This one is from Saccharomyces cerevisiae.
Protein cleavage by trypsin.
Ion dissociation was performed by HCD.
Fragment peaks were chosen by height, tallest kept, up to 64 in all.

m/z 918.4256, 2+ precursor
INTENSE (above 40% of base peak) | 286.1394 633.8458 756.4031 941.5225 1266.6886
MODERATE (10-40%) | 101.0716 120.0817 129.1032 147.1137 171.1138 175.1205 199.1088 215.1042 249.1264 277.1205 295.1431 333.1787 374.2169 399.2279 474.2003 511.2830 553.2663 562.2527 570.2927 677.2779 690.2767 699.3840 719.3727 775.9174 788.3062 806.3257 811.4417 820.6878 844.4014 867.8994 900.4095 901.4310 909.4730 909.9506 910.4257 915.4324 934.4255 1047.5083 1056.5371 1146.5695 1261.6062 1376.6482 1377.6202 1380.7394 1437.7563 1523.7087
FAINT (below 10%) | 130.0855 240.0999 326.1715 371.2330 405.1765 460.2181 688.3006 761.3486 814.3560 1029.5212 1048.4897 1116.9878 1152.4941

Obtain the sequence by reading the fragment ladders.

Precursor at m/z 918.4256 and 2+, hence neutral mass 1834.837 Da.

The y series goes from the C-terminus, and its starting value is water plus a proton (19.018):
y1 147.1137: +128.0959 = K
y 333.1787: +186.0650 = a gap that fits W, or A + D, or E + G (order open)
y 562.2527: +229.0740 = a gap that fits D + N (order open)
y 677.2779: +115.0252 = maybe D
y 806.3257: +129.0478 = E
y 934.4255: +128.0998 = K
y 1047.5083: +113.0828 = L/I
y 1146.5695: +99.0612 = V
y 1261.6062: +115.0367 = D
y 1376.6482: +115.0420 = D
y 1523.7087: +147.0605 = F
Subtract the last y ion from the whole peptide (MH+): 312.14 = a stretch of undetermined residues

b series, read from the N-terminus, starting from a proton (1.007):
b2 199.1088: +198.1015 = a gap that fits P + T (order open)
b4 460.2181: +261.1093 = a gap that fits F + N (order open)
b6 690.2767: +230.0586 = maybe D + D

The complement of y 1523.7087 lies 114.03 from b 199.1088: N

So far the sequence reads [198.1015 Da]NFDDVLKE[115.0252 Da][229.0740 Da][186.0650 Da]K, with masses in place of the unread parts. L is written for L/I.

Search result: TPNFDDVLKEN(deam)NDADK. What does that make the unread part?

198.1015 = TP (calculated 198.100)
115.0252 = N(deam) (calculated 115.027)
229.0740 = ND (calculated 229.070)
186.0650 = AD (calculated 186.064)
Its calculated mass is 1834.822 Da, and the precursor gives 1834.837.

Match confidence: good
Interpreted peaks:
mz,ion
120.08,immonium F
129.10,y1-H2O
130.09,y1-NH3
147.11,y1
171.11,a2
199.11,b2
295.14,b3-H2O
333.18,y3
371.23,internal-LKE
460.22,b4
474.20,internal-PNFD
562.25,y5
677.28,y6
688.30,internal-PNFDDV
690.28,b6
788.31,y7-H2O
806.33,y7
867.90,y15++
934.43,y8
1047.51,y9
1146.57,y10
1261.61,y11
1376.65,y12
1523.71,y13